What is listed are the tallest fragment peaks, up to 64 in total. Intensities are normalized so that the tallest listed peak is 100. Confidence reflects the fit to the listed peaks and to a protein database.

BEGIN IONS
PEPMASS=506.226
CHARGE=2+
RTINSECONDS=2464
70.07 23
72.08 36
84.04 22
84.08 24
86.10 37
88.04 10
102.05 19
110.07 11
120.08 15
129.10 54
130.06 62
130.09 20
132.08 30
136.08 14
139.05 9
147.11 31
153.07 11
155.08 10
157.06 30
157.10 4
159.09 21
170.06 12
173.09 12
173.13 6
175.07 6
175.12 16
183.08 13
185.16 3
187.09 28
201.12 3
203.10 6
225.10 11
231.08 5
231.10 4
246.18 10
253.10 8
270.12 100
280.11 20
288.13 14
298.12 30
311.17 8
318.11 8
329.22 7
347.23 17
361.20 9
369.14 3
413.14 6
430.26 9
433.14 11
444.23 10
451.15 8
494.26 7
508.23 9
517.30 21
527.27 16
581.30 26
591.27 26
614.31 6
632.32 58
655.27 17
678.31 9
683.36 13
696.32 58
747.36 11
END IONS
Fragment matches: 175.12 -> y1 +R | 361.20 -> y2 +W | 508.23 -> y3 +M[Oxidation] | 655.27 -> y4 +M[Oxidation] | 444.23 -> y3-CH4SO | 591.27 -> y4-CH4SO | 747.36 -> y6-CH4SO | 183.08 -> b2-H2O | 102.05 -> a1 | 173.09 -> a2 | 72.08 -> Imm-V | 84.04 -> Imm-E-H2O | 159.09 -> Imm-W
ID: EAGVM[Oxidation]M[Oxidation]WR (90%)
Monoisotopic mass: 1010.4314 Da; Intensity explained: 19%; Backbone bonds with an ion: 4 of 7; Precursor neutral mass: 1010.437 Da

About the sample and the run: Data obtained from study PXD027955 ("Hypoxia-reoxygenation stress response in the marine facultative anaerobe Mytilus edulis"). Organism of origin: Mytilus edulis. The sample: material: digestive gland mitochondria; extract: phosphoprotein enrichment; treatment: normoxic control. The digesting enzyme was trypsin. The instrument used was Q Exactive.